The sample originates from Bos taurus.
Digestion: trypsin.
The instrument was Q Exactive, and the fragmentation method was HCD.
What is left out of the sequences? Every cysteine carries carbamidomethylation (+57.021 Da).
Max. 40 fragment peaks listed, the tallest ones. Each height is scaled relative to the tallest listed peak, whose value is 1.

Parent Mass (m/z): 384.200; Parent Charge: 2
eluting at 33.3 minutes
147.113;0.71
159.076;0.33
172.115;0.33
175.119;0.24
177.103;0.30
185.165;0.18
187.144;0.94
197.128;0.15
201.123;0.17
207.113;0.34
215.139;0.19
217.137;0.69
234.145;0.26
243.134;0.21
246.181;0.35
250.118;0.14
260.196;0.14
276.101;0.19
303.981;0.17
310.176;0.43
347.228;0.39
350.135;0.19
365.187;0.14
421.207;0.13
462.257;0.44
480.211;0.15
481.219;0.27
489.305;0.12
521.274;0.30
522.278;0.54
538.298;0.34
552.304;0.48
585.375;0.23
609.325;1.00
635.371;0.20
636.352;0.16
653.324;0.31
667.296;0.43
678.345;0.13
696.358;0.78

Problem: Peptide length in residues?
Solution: Its length is 7 residues.

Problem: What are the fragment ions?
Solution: 147.11 = y1 | 159.08 = b2 | 260.20 = y2 | 347.23 = y3 | 350.14 = SFD internal | 462.26 = y4 | 609.33 = y5 | 678.35 = y6-H2O | 696.36 = y6

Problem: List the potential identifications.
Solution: ASFDSLK (99%)

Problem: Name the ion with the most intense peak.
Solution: m/z: 609.325 | Ion: y5 | Description: the last 5 residues (FDSLK), charge 1+

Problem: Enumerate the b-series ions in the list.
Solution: b2.